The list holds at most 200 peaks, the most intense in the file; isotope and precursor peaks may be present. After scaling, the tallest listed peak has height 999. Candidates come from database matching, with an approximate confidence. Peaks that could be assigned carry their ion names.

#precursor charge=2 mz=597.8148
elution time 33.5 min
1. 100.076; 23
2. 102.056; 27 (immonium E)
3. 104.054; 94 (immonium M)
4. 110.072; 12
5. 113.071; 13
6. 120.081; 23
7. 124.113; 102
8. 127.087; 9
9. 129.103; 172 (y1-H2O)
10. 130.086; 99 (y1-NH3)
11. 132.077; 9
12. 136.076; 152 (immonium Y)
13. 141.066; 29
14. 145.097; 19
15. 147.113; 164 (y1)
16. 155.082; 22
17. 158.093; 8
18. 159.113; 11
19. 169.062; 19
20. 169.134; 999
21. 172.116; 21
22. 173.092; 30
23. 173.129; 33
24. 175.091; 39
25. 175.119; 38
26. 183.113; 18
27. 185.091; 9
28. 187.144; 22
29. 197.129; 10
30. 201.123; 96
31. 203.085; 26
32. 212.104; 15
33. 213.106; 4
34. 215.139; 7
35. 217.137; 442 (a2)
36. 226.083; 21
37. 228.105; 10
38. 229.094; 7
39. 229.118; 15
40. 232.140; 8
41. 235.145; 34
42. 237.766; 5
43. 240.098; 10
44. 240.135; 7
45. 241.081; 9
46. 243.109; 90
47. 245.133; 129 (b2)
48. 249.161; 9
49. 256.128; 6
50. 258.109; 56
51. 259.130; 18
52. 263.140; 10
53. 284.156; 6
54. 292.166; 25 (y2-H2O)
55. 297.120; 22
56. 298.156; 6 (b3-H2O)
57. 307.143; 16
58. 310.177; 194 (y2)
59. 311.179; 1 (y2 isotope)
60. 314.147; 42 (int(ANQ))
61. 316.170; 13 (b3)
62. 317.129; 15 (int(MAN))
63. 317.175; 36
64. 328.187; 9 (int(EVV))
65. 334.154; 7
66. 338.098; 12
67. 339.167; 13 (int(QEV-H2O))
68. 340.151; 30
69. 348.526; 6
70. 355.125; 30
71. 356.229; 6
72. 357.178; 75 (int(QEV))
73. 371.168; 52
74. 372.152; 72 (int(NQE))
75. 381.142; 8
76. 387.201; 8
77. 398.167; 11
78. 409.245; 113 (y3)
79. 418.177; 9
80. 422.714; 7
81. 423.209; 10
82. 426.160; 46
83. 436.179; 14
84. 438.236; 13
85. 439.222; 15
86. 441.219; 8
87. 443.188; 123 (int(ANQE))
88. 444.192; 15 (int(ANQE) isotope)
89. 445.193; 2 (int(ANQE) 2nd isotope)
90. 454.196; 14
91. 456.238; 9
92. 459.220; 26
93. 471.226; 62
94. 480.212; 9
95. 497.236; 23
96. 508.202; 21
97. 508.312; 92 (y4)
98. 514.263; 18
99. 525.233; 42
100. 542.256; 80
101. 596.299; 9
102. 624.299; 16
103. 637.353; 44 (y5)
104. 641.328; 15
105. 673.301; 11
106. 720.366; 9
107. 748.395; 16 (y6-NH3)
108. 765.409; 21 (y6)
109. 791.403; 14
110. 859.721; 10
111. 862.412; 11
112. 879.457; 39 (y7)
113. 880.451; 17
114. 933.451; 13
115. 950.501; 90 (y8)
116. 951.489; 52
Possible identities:
1. LMANQEVVYK: secure, 99%
Modified residues: none
Formula: C53H87N13O16S
Calculated mass: 1193.6114 Da
Precursor error: +3.0 ppm
Protein match: Uncharacterized protein (HMPREF9195_01999, A0AA87TE66)
Protein positions: 301-310
Order not fixed by the main ion series: L1-M2

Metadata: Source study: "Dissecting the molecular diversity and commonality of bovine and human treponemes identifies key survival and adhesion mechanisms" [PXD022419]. Experimental condition: material: cell pellet. Proteolysis: trypsin. MS used: Q Exactive.